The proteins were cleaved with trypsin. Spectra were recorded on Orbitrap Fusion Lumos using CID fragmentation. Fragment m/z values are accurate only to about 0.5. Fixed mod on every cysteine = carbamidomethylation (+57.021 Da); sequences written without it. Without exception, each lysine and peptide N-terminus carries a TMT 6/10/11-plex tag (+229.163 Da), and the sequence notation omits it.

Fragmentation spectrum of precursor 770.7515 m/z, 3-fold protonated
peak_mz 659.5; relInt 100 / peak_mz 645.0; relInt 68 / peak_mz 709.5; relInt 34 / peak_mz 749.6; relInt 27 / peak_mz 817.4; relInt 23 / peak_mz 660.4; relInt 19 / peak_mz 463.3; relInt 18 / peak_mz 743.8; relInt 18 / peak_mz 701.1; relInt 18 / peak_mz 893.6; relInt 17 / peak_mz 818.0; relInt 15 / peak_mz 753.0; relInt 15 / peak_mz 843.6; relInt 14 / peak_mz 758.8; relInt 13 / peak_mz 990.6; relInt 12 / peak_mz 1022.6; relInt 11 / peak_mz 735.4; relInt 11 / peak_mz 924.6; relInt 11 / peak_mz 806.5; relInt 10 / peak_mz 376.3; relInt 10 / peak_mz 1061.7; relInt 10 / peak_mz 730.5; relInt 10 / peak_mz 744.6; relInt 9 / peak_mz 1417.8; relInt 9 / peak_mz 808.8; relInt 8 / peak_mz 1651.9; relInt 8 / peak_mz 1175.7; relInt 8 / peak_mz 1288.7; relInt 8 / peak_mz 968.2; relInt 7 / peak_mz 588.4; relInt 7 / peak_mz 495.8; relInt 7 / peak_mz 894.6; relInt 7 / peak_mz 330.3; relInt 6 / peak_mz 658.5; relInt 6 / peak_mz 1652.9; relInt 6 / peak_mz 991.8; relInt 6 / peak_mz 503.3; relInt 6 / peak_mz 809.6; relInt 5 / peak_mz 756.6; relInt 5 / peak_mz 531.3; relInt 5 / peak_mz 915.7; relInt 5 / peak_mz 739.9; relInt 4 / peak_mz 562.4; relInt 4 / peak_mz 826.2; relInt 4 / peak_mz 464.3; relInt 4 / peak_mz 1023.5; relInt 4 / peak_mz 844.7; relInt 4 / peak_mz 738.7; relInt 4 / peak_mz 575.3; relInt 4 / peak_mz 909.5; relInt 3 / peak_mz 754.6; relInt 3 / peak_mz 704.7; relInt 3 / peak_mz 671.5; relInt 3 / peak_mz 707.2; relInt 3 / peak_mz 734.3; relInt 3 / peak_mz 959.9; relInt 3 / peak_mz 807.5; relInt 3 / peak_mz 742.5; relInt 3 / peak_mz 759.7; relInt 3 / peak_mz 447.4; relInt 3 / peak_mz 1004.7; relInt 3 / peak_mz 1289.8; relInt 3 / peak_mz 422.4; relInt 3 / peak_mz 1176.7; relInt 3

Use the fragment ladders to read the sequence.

With m/z 770.7515 and charge 3+, the precursor has a neutral mass of 2309.233 Da.

y-ion ladder, read starting at the C-terminus, from H2O plus a proton (19.018):
y1 376.3: +357.3 = K(+229.16)
y2 463.3: +87.0 = S
y3 562.4: +99.1 = V
y4 659.5: +97.1 = P
y5 806.5: +147.0 = perhaps F, or M(+15.99)
y6 893.6: +87.1 = S
y7 1022.6: +129.0 = E
From the last y ion to the whole peptide (MH+): 1287.6 = unidentified residues

Reading the b ions from the N-terminus, with a proton (1.007) as the start:
b? 503.3: +502.3 = maybe C(+57.02) + L/I, or S + W, after taking off the terminal +229.16; order not shown
b? 730.5: +227.2 = maybe A + R, or L/I + N, or Q + V; order not shown
b? 843.6: +113.1 = L/I
b? 990.6: +147.0 = perhaps F, or M(+15.99)
b? 1061.7: +71.1 = A
b? 1175.7: +114.0 = N
b? 1288.7: +113.0 = L/I
b? 1417.8: +129.1 = E
b? 1651.9: +234.1 = maybe A + Y, or F + S, or H + P, or M(+15.99) + S; order not shown

These singly charged ions give only part of the sequence: <gap 502.3><gap 227.2>L<gap 147.0>ANLES<gap 147.0>PVSK. I and L are not distinguished.

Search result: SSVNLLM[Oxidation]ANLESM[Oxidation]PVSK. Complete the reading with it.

502.3 = [TMT6plex]-SSV (calculated 502.295)
227.2 = NL (calculated 227.127)
147.0 = M[Oxidation] (calculated 147.035)
147.0 = M[Oxidation] (calculated 147.035)
Whole peptide: calculated 2309.238 Da, measured 2309.233.

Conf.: 99%
Peaks accounted for: 330.3 is y4²⁺, 376.3 is y1, 447.4 is y6²⁺, 463.3 is y2, 464.3 is y2 13C, 503.3 is b3, 531.3 is b8²⁺, 562.4 is y3, 588.4 is b9²⁺, 645.0 is b10²⁺, 659.5 is y4, 660.4 is y4 13C, 709.5 is b11²⁺, 730.5 is b5, 734.3 is y11²⁺, 753.0 is b12²⁺, 806.5 is y5, 807.5 is y5 13C, 817.4 is b13-H2O²⁺, 843.6 is b6, 844.7 is b6 13C, 893.6 is y6, 894.6 is y6 13C, 915.7 is b15-H2O²⁺, 924.6 is b15²⁺, 968.2 is b16²⁺, 990.6 is b7, 991.8 is b7 13C, 1004.7 is y7-H2O, 1022.6 is y7, 1023.5 is y7 13C, 1061.7 is b8, 1175.7 is b9, 1176.7 is b9 13C, 1288.7 is b10, 1289.8 is b10 13C, 1417.8 is b11, 1651.9 is b13, 1652.9 is b13 13C